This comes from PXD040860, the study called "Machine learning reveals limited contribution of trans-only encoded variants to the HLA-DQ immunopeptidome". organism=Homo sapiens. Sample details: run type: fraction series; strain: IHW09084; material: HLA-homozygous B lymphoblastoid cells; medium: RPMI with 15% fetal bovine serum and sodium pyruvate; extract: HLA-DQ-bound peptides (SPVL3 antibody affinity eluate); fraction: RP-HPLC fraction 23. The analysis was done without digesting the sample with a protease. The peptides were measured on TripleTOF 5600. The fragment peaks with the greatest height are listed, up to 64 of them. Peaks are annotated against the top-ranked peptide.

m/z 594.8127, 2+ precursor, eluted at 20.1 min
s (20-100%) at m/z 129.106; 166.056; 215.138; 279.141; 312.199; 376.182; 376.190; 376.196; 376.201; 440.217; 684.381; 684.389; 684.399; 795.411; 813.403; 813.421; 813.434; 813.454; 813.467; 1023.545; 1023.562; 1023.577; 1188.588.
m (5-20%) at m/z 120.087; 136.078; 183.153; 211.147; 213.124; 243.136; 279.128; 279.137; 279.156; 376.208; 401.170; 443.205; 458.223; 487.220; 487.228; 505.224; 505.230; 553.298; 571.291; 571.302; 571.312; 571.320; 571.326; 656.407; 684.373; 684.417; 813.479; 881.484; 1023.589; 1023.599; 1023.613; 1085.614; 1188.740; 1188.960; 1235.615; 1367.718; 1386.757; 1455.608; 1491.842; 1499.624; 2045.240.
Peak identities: 166.056 -> y1, 215.138 -> y2-CH4SO, 279.137 -> y2, 376.190 -> y3, 440.217 -> b4-H2O, 458.223 -> b4, 487.220 -> y4-H2O, 505.230 -> y4, 553.298 -> b5-H2O, 571.312 -> b5, 684.389 -> b6, 795.411 -> b7-H2O, 813.434 -> b7, 1023.577 -> b9
Best match: KEAELLEPLM(+15.99)
Confidence: 0.99
PTMs: oxidation on M10
Elemental formula: C52H89N11O18S
Calculated mass: 1187.6108 Da
Share of listed intensity explained: 29%
Taxon: Homo sapiens
Measured neutral mass: 1187.611 Da
Order taken from the database: K1-E4